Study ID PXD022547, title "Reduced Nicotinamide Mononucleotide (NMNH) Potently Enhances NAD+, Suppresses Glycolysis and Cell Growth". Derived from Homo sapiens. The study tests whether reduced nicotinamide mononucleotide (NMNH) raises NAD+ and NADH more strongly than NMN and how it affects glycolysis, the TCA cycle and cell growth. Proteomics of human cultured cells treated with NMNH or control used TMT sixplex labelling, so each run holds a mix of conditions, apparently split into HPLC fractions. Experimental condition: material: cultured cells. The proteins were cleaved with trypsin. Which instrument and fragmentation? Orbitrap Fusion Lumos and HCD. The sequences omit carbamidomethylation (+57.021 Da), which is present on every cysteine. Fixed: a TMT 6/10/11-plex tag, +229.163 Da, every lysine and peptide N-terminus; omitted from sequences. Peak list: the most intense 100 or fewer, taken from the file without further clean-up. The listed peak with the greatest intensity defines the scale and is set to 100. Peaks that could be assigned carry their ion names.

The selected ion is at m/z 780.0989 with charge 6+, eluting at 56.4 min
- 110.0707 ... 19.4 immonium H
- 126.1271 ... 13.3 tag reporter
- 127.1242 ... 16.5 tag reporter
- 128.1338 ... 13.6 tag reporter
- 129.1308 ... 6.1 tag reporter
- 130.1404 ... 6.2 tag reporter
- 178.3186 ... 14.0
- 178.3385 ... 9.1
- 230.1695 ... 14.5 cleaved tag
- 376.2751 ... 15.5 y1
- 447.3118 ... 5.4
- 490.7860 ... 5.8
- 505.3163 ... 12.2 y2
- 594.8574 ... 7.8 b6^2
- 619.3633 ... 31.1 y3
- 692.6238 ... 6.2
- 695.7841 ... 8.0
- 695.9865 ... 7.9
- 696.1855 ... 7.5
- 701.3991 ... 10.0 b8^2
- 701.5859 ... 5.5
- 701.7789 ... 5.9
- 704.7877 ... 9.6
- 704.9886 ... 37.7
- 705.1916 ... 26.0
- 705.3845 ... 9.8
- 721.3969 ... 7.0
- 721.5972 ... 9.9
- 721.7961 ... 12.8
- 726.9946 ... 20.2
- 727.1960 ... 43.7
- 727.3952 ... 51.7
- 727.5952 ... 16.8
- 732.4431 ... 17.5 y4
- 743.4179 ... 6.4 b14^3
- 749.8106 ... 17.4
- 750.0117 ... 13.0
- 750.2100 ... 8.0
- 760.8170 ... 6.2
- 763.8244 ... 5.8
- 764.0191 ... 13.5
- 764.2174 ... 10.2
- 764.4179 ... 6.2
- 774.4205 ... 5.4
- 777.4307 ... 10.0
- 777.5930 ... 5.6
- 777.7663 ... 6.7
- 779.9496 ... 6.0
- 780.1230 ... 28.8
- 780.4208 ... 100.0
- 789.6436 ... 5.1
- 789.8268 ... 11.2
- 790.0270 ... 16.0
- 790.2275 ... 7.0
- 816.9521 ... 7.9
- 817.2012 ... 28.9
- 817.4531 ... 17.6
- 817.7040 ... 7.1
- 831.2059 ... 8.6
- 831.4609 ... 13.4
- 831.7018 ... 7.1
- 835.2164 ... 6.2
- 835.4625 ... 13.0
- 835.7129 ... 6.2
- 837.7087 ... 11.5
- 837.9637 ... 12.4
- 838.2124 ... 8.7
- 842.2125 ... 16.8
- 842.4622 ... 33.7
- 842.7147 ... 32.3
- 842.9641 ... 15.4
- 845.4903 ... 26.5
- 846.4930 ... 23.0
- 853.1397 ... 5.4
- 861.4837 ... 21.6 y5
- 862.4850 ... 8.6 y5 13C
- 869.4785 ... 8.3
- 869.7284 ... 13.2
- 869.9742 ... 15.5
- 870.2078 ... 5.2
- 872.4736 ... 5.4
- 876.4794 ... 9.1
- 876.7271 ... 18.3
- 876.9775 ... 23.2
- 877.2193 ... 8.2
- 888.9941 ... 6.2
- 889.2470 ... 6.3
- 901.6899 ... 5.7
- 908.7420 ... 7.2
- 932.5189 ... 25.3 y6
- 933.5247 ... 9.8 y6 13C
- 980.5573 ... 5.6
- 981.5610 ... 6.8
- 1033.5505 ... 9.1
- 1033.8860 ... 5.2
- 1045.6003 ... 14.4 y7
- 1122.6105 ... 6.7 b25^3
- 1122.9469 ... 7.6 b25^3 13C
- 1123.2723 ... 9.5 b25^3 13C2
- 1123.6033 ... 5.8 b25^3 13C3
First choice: MLLEKDVNPGGKEETPGQRPAVTETHQLAELNEK
Confidence in the match: fairly high, 90%
Alternative assignments: none in contention
Precursor error: +0.8 ppm | Cleavages seen: 11 of 33 | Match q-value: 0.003 | Protein: Serine/arginine repetitive matrix protein 2 (SRRM2, Q9UQ35)